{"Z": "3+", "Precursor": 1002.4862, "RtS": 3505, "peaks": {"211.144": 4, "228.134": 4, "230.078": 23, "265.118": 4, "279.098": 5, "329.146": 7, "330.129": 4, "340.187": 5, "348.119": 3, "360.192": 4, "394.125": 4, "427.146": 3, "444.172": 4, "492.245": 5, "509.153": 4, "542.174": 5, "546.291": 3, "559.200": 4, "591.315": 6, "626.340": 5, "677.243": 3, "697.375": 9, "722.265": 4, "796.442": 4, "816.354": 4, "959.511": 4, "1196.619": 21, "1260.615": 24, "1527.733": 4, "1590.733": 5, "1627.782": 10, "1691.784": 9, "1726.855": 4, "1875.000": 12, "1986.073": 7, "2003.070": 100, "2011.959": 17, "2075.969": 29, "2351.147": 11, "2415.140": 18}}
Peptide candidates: {"YTINVPLEPGMVTSNEPGM(+15.99)YVAGSHGIR": 0.90}
Mods: oxidation on M19
Chemical formula: C131H205N35O42S2
Theoretical neutral mass: 3004.4423 Da
Precursor mass error: -1.8 ppm
Explained intensity: 49%
Cleavages seen: 11 of 27
Source protein: Aminopeptidase P family protein (FUT82_13130, A0A0B7GR24)
Residues: 482-509
Stretches of unproven order: Y1-T2, I3-N4, P6-E8, P9-V12, S14-E16, P17-M19, G23-R28
Peaks accounted for: y6 626.340, y7 697.375, y8 796.442, y9 959.511, y12 1260.615, y15 1590.733, y16 1691.784, y20 2075.969, y23 2415.140, b2 265.118, b4 492.245, b5 591.315, y7-H2O 2+ 340.187, y12-CH4SO 1196.619, y16-CH4SO 1627.782, y17-CH4SO 1726.855, y20-CH4SO 2011.959, y23-CH4SO 2351.147, b3-H2O 360.192, int VAG 228.134

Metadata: Recorded for this sample: organism: Treponema phagedenis; material: cell pellet. The protease here was trypsin. Recorded on Q Exactive.